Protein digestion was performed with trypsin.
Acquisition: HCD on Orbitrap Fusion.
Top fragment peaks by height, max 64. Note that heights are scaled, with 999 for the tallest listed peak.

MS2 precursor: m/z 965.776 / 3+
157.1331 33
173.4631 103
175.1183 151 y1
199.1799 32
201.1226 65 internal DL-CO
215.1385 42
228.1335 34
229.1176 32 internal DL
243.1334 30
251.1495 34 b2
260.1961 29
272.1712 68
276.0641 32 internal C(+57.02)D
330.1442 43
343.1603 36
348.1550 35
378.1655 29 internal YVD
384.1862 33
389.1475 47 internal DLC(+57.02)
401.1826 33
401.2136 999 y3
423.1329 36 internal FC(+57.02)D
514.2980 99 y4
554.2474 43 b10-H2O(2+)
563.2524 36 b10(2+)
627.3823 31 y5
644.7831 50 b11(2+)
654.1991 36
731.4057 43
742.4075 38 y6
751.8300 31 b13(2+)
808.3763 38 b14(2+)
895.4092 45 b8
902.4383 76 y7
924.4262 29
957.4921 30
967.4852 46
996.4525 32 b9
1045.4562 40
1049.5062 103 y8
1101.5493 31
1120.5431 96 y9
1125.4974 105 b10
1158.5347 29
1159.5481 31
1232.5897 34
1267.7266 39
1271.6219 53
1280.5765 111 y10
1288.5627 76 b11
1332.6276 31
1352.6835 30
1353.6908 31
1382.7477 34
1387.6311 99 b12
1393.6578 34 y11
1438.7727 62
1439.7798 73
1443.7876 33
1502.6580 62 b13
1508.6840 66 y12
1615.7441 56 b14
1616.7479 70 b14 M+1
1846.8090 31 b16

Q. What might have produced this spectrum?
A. HLPGM(+15.99)SQQTEYVDLC(+57.02)AFC(+57.02)DLIPER, 0.98

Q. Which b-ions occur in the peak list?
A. b2, b8, b9, b10, b11, b12, b13, b14 and b16.

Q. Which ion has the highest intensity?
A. The ion y3 gives the peak at m/z 401.2136; it corresponds to the last 3 residues (PER), charge 1+.